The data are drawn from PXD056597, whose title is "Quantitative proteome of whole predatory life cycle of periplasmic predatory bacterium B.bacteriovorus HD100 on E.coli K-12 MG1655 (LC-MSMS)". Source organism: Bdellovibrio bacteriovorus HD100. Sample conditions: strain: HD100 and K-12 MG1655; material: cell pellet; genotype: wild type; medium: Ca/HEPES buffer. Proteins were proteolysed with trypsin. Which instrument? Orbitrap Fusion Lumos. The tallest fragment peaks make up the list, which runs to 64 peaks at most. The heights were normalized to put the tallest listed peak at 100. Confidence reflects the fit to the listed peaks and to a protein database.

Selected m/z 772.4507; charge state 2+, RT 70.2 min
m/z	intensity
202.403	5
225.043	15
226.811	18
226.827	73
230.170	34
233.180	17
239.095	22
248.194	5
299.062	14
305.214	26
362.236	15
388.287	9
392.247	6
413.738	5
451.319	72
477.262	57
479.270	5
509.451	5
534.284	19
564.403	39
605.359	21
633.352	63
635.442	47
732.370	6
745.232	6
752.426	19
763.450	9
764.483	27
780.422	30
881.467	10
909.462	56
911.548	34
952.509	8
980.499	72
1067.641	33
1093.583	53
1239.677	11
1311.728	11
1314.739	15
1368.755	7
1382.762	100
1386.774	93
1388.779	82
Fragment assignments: 305.21 [tag ion], 362.24 [b1], 451.32 [y1], 477.26 [b2], 534.28 [b3], 564.40 [y2], 605.36 [a4], 633.35 [b4], 635.44 [y3], 752.43 [a5], 763.45 [parent-H2O(2+)], 764.48 [y4], 780.42 [b5], 881.47 [a6], 909.46 [b6], 911.55 [y5], 952.51 [a7], 980.50 [b7], 1067.64 [y7], 1093.58 [b8]
Rank 1: (+304.21)-GDGVFEAIK(+304.21)
Match probability: 99%
Also possible: none
PTMs: a TMTpro tag on the N-terminus and a TMTpro tag on K9
Chemical formula: C58[13C]14H116N12[15N]4O20
Calculated mass: 1542.8903 Da
Error: -2.2 ppm
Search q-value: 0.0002
Neutral mass: 1542.887 Da
Stretches of unproven order: none